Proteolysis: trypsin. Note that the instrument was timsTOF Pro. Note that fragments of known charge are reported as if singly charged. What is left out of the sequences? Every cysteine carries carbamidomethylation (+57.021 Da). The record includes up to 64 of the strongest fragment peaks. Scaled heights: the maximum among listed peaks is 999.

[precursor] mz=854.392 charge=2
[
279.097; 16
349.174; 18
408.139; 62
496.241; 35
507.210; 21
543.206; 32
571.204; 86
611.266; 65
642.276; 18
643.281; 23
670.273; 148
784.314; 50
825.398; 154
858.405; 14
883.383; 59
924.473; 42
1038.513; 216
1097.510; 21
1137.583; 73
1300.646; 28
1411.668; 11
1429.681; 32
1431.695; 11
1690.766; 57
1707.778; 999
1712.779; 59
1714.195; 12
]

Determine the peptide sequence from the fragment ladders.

Converting the precursor at m/z 854.392 (2+) to neutral mass gives 1706.769 Da.

y ladder as read from the C-terminus, with water plus a proton (19.018) as the base:
y(n) 349.174: +330.156 = an unresolved gap
y(n) 496.241: +147.067 = F
y(n) 611.266: +115.025 = D
y(n) 825.398: +214.132 = a gap (could be L/I + T, in either order)
y(n) 924.473: +99.075 = V
y(n) 1038.513: +114.040 = N
y(n) 1137.583: +99.070 = V
y(n) 1300.646: +163.063 = Y
y(n) 1429.681: +129.035 = E
MH+ - last y ion: 278.10 = a gap (could be D + Y, or F + M, or M + M(+15.99), in either order)

b ladder as read from the N-terminus, with a proton (1.007) as the base:
b2 279.097: +278.090 = a gap (could be D + Y, or F + M, or M + M(+15.99), in either order)
b3 408.139: +129.042 = E
b4 571.204: +163.065 = Y
b5 670.273: +99.069 = V
b6 784.314: +114.041 = N
b7 883.383: +99.069 = V
b(n) 1097.510: +214.127 = a gap (could be L/I + T, in either order)

Reading, N- to C-terminus: [278.090 Da]EYVNV[214.127 Da]DF[330.156 Da] (unresolved stretches are given as masses).

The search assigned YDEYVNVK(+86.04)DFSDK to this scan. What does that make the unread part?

Gap 278.090 -> YD (278.090)
Gap 214.127 -> K(+86.04) (214.132)
Gap 330.156 -> SDK (330.154)
The peptide's calculated mass is 1706.768 Da.

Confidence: highly likely
Identified fragments:
  1707.778 p
  1038.513 y8
  825.398 y6
  670.273 b5
  571.204 b4
  1137.583 y9
  611.266 y5
  408.139 b3
  883.383 b7
  784.314 b6
  924.473 y7
  496.241 y4
  543.206 a4
  1429.681 y11
  1300.646 y10
  507.210 internal DEYV
  1097.510 b8
  349.174 y3
  642.276 a5
  279.097 b2
  1411.668 y11-H2O